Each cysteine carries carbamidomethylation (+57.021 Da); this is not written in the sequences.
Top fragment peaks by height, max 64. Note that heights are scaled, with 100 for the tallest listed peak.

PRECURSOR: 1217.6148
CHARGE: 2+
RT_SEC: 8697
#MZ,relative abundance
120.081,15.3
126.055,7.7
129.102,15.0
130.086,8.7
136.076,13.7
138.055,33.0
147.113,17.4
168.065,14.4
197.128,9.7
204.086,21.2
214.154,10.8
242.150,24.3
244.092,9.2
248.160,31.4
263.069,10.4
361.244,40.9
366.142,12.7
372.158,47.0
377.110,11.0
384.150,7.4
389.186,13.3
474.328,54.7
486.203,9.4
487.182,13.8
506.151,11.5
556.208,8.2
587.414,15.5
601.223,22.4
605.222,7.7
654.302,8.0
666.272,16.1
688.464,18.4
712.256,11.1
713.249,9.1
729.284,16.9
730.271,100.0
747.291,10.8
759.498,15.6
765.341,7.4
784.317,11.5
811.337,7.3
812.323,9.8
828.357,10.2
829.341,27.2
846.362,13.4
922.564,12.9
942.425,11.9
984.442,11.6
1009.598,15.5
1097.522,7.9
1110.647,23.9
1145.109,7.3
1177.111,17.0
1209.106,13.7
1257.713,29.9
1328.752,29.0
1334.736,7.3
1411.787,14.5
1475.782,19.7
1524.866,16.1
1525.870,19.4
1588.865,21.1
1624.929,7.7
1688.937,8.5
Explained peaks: {"imm F": 120.081, "y1-H2O": 129.102, "y1-NH3": 130.086, "imm Y": 136.076, "y1": 147.113, "a2": 214.154, "b2": 242.150, "internal NE": 244.092, "y2": 248.160, "internal M[Oxidation]D": 263.069, "y3": 361.244, "b3-NH3": 372.158, "internal M[Oxidation]DN": 377.110, "b3": 389.186, "y4": 474.328, "b4-H2O": 486.203, "b4-NH3": 487.182, "y5": 587.414, "b5-NH3": 601.223, "y6": 688.464, "b6-H2O": 729.284, "b6-NH3": 730.271, "b6": 747.291, "y7": 759.498, "b7-H2O": 828.357, "b7-NH3": 829.341, "b7": 846.362, "y8": 922.564, "b8-NH3": 942.425, "y9": 1009.598, "y10": 1110.647, "precursor-NH3²⁺": 1209.106, "y11": 1257.713, "y12": 1328.752, "y13-CH4SO": 1411.787, "y13": 1475.782, "y14-CH4SO": 1524.866, "y14-CH4SO iso1": 1525.870, "y14": 1588.865}
What it could be:
1) QLM[Oxidation]DNEVLM[Oxidation]AFTSYATIILTK 0.99
PTMs: oxidation on M3 and oxidation on M9 | Chemical formula: C108H176N24O35S2 | Intensity explained: 75% | Bond coverage: 17 of 20 | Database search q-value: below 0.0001 | Taxon: Mus musculus | Order taken from the database: Q1-L2, D4-E6

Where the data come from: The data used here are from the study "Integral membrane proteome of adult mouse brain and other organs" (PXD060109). Sample from Mus musculus. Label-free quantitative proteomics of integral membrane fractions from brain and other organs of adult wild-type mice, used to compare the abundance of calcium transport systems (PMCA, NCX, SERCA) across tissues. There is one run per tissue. Conditions of this sample: genotype: wild type; material: lung; extract: integral membrane fraction (carbonate-extracted); time: adult. Peptides were produced with trypsin as the protease.